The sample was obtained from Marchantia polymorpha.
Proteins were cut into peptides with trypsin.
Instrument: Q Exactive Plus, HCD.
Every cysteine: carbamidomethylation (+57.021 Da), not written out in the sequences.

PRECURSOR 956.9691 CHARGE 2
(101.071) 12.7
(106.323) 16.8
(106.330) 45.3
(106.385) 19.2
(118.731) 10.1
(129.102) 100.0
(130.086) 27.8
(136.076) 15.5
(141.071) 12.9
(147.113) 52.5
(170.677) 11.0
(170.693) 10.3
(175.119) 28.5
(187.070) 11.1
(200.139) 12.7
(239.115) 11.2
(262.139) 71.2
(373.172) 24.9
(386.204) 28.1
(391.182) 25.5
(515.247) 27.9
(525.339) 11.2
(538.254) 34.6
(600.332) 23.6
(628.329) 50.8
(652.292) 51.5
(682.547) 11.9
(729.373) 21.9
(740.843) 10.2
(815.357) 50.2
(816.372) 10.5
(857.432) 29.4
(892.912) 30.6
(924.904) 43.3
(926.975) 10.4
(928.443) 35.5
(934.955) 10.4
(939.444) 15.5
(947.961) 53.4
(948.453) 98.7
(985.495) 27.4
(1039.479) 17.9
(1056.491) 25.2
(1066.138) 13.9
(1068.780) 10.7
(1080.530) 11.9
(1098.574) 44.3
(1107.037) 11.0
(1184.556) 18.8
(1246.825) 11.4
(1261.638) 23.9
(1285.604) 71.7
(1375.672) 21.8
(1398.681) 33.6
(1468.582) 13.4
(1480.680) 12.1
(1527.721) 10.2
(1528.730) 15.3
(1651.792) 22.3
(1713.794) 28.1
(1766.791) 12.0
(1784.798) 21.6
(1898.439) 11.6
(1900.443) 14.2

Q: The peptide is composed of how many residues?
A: Number of residues: 16.

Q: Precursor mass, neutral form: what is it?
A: 1911.924 Da, which is the difference m/z − 1.00728 multiplied by 2.

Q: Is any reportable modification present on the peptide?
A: No, there is none to report.

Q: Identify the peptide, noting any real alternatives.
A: KAGEEITQQLYNFEDK (99%)

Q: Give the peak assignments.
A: y1+ +K = 147.113; y2+ +D = 262.139; y3+ +E = 391.182; y4+ +F = 538.254; y5+ +N = 652.292; y6+ +Y = 815.357; y7+ +L = 928.443; y8+ +Q = 1056.491; y9+ +Q = 1184.556; y10+ +T = 1285.604; y11+ +I = 1398.681; y12+ +E = 1527.721; y14+ +GE = 1713.794; y15++ +A = 892.912; b2+ +KA = 200.139; b4+ +GE = 386.204; b5+ +E = 515.247; b6+ +I = 628.329; b7+ +T = 729.373; b8+ +Q = 857.432; b9+ +Q = 985.495; b10+ +L = 1098.574; b11+ +Y = 1261.638; b12+ +N = 1375.672; b14+ +FE = 1651.792; b15+ +D = 1766.791; y1-H2O+ = 129.102; y1-NH3+ = 130.086; y3-H2O+ = 373.172; y8-NH3+ = 1039.479; a6+ = 600.332; parent-H2O++ = 947.961; parent-NH3++ = 948.453; int. GE = 187.070; immonium Q = 101.071; immonium Y = 136.076; y12+ iso1 = 1528.730

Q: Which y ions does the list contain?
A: y1, y2, y3, y4, y5, y6, y7, y8, y9, y10, y11, y12, y14 and y15.

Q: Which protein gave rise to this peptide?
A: histidine--tRNA ligase (Mp_3g01430, A0AAF6AWB2), residues 156 to 171; it is shared, with other genes numbering 1.

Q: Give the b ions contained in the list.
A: b2, b4, b5, b6, b7, b8, b9, b10, b11, b12, b14 and b15.